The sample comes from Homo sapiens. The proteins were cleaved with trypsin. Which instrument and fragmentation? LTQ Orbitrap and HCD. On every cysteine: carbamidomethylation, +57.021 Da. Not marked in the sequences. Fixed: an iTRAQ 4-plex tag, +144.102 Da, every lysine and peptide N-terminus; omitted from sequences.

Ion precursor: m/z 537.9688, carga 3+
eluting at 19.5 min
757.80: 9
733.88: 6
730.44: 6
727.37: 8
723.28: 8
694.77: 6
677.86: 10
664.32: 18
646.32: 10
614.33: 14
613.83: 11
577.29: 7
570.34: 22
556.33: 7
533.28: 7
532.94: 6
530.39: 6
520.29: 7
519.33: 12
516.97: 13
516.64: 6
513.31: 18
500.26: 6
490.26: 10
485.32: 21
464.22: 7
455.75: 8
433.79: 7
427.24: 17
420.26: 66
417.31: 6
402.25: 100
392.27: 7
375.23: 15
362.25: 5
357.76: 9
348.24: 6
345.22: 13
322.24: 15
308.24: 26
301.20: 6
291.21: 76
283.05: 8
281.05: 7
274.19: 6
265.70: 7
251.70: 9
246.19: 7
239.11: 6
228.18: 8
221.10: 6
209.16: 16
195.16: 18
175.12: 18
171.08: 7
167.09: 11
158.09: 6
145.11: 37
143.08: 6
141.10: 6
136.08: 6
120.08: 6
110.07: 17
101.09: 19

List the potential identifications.
KLIASM(+15.99)SSDSLR (confidence 0.99)

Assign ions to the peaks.
175.12 y1; 375.23 y3; 490.26 y4; 577.29 y5; 664.32 y6; 417.31 b1; 209.16 b1++; 530.39 b2; 265.70 b2++; 322.24 b3++; 357.76 b4++; 158.09 y1-NH3; 646.32 y6-H2O; 392.27 b5-H2O++; 516.64 precursor-CH4SO+++; 145.11 tag ion

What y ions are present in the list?
y1, y3, y4, y5 and y6.